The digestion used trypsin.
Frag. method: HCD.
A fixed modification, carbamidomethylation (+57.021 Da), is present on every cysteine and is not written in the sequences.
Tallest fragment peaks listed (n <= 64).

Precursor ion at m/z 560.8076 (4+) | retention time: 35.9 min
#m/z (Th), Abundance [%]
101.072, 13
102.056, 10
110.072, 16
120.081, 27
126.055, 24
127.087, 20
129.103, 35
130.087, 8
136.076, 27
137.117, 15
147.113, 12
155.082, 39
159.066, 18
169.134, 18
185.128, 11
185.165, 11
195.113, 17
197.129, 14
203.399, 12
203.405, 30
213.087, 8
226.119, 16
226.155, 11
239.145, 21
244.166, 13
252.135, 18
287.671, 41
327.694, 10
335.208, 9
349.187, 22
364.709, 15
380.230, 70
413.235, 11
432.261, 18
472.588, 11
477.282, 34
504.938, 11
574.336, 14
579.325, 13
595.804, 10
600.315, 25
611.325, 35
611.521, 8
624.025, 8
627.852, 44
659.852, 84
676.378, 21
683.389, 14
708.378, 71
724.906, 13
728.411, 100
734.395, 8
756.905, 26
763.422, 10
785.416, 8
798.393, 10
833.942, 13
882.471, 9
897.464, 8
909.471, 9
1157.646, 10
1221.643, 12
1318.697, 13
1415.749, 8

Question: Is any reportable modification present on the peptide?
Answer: Yes, this peptide carries oxidation on M17.

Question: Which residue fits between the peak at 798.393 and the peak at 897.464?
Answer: The gap amounts to 99.071; the matching residue is valine (V) at residue mass 99.068.

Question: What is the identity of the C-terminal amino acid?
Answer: Lysine, i.e. K.

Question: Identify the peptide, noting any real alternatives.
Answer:
1. KPPGPPPGPPPPQVVQM[+15.9949]YGRK (prob. 0.98)

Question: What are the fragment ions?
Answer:
Q immonium: 101.072
int PG-CO: 127.087
y1-H2O: 129.103
y1-NH3: 130.087
Y immonium: 136.076
y1: 147.113
int PG: 155.082
int PP: 195.113
int PQ: 226.119
b2: 226.155
b5++: 239.145
int PPG: 252.135
b6++: 287.671
int PPGP: 349.187
b8++: 364.709
b4: 380.230
b9++: 413.235
y12+++: 472.588
b5: 477.282
y13+++: 504.938
b6: 574.336
y10-CH4SO++: 579.325
y10++: 611.325
y11-CH4SO++: 627.852
y11++: 659.852
y12-CH4SO++: 676.378
y12++: 708.378
y13-CH4SO++: 724.906
b8: 728.411
y6-CH4SO: 734.395
y13++: 756.905
y14++: 785.416
y6: 798.393
y15++: 833.942
y16++: 882.471
y7: 897.464
y10-CH4SO: 1157.646
y10: 1221.643
y11: 1318.697
y12: 1415.749

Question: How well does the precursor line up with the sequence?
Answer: The computed m/z is 560.8057; the error is therefore +3.4 ppm.